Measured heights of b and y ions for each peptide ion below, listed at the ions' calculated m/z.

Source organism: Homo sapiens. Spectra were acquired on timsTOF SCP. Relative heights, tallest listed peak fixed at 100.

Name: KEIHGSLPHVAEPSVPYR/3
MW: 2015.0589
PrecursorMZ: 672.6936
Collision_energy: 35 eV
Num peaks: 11
338.182 70 y2
371.229 95 b3
508.288 100 b4
509.272 26 y9++
565.309 40 b5
621.336 61 y5
726.386 35 y13++
754.896 73 y14++
839.949 98 b16++
847.431 53 y7
918.468 34 y8

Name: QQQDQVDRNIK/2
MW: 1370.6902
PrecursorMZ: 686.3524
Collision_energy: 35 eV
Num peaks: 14
374.240 64 y3
385.183 38 b3
500.210 48 b4
530.341 35 y4
628.269 37 b5
645.368 100 y5
744.436 55 y6
842.364 15 b7
872.495 37 y7
987.522 35 y8
998.465 41 b8
1112.508 35 b9
1115.580 37 y9
1225.592 12 b10

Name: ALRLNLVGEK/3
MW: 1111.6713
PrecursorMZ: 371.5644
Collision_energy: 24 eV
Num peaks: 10
333.177 57 y3
341.224 25 b6++
341.230 23 b3
432.245 39 y4
454.314 25 b4
464.782 43 y8++
521.324 39 y9++
545.329 41 y5
568.357 100 b5
681.441 16 b6

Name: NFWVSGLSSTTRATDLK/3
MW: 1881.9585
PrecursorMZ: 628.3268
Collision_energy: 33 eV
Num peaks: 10
448.198 45 b3
596.830 72 y11++
625.341 27 y12++
668.857 87 y13++
718.391 100 y14++
804.404 100 b7
811.431 40 y15++
1079.569 64 y10
1249.675 16 y12
1336.707 54 y13

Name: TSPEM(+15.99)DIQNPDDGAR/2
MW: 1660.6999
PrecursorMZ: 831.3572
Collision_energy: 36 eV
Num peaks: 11
303.178 100 y3
415.182 62 b4
562.218 59 b5
630.284 71 y6
677.245 71 b6
744.327 63 y7
790.329 66 b7
872.386 47 y8
918.387 36 b8
1032.430 79 b9
1100.497 29 y10

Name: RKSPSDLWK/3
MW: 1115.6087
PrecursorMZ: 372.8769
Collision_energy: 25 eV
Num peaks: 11
285.203 72 b2
333.192 85 y2
336.177 99 b6++
372.235 91 b3
373.198 100 y6++
446.276 85 y3
561.303 86 y4
648.335 84 y5
671.347 68 b6
745.388 52 y6
784.431 46 b7